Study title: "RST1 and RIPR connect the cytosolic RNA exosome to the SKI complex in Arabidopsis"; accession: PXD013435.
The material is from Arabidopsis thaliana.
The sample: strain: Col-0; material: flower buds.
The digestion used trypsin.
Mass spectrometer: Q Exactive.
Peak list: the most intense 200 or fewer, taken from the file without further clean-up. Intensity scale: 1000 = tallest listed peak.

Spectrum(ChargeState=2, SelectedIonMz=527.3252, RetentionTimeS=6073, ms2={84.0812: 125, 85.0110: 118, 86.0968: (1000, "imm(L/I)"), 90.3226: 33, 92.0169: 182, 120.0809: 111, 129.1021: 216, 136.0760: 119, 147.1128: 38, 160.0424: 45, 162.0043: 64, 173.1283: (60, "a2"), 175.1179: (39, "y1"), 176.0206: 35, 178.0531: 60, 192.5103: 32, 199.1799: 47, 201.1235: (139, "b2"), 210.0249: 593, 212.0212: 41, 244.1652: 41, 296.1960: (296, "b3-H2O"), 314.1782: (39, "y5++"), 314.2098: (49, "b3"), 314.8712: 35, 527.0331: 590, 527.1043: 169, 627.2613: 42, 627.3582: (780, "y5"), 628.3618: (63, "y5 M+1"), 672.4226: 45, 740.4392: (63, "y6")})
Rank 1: ISLIPNQLR [0.95]
Modified residues: none; Chemical formula: C47H84N14O13; Calculated mass: 1052.6342 Da; Bond coverage: 4 of 8; Stretches of unproven order: I1-S2, P5-L8